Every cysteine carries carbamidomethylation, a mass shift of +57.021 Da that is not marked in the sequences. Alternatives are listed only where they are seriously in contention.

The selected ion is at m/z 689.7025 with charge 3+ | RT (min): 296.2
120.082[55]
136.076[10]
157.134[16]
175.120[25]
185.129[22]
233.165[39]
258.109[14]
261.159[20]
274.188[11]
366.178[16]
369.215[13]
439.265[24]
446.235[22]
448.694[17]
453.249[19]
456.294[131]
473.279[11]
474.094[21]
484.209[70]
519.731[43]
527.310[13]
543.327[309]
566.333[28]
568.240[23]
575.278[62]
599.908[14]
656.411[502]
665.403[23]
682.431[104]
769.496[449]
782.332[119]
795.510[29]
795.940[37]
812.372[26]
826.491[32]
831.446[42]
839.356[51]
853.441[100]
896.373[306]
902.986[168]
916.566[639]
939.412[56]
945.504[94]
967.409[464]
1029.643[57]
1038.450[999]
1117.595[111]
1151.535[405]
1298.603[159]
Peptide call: DLHSDDVGGAALFLLSPLAR
P(correct): 99%
Molecular formula: C92H147N25O29
Calculated mass: 2066.0797 Da
Bonds covered: 13 of 19
From protein: Enoyl-acyl carrier reductase (BN1205_000410, A0A0F7VDP1)
Location: 362-381
Neutral mass: 2066.086 Da
Identified fragments: b11 = 1038.450, y8 = 916.566, y6 = 656.411, b10 = 967.409, y7 = 769.496, b12 = 1151.535, y5 = 543.327, b9 = 896.373, b13 = 1298.603, y4 = 456.294, b7 = 782.332, b10^2 = 484.209, y9 = 1029.643, imm(F) = 120.082, b8 = 839.356, b11^2 = 519.731, int LF-CO = 233.165, y1 = 175.120, y4-NH3 = 439.265, b5 = 568.240, int AL = 185.129, int LF = 261.159, b9^2 = 448.694, int AL-CO = 157.134, b3 = 366.178, int SPLA = 369.215

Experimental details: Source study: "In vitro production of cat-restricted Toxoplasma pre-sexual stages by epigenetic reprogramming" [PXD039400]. Species listed for the study: Homo sapiens and Toxoplasma gondii RH. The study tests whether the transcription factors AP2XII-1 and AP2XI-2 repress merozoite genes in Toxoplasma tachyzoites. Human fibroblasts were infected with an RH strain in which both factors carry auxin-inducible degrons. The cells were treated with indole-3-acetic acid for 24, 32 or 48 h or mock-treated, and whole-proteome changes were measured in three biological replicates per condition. The protein sample was treated with trypsin for digestion. Measured on Q Exactive HF.